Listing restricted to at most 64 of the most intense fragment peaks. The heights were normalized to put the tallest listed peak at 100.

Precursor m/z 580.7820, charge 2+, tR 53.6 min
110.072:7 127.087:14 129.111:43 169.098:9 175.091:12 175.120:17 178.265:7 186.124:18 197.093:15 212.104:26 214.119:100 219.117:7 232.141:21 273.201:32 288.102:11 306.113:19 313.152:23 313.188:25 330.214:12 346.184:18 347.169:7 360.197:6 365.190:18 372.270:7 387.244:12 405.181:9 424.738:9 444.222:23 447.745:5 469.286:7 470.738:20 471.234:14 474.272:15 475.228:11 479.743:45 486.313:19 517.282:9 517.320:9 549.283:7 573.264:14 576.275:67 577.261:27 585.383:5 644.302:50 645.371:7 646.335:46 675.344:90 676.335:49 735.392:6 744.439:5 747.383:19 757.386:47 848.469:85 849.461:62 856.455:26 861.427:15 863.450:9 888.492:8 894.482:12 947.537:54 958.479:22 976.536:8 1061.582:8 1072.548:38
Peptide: AMPNTPAM(ox)VGR (prob. 99%)
Molecular formula: C47H81N15O15S2
Precursor mass error: +1.4 ppm
Bond coverage: 7 of 10
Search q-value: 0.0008
From protein: Pyrroline-5-carboxylate reductase (proC, Q2K5V4)
Location: 123-133
Taxon: Rhizobium etli
Neutral mass: 1159.549 Da
Order not fixed by the main ion series: A1-M2, A7-V9
Annotated peaks:
175.120	y1
232.141	y2
549.283	y5
646.335	y6
747.383	y7
861.427	y8
958.479	y9
479.743	y9^2
365.190	y7-18^2
894.482	y9-64
447.745	y9-64^2
470.738	y9-18^2
471.234	y9-17^2
175.091	a2
Probably mixed in: GTM(ox)VLAEPDGR, charge 2, m/z 581.28; its peaks: b3 306.113, y3 347.169, b4 405.181, y4 444.222, y5 573.264, y6 644.302, y7 757.386, y8 856.455

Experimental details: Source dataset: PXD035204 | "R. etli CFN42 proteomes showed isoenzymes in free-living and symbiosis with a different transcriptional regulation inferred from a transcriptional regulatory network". Origin (species): Rhizobium etli CFN 42. Cells lysed in urea/CHAPS, reduced, alkylated with IAA, ethanol-precipitated, lysines chemically acetylated, trypsin-digested, SDC removed; nano-LC-MS/MS on Orbitrap, MaxQuant label-free identification. Conditions of this sample: strain: CFN42; material: free-living cells; setting: free-living culture; time: 6 h growth; medium: minimal medium with ammonium chloride and succinate. The peptides result from digestion with trypsin. These are HCD spectra acquired on LTQ.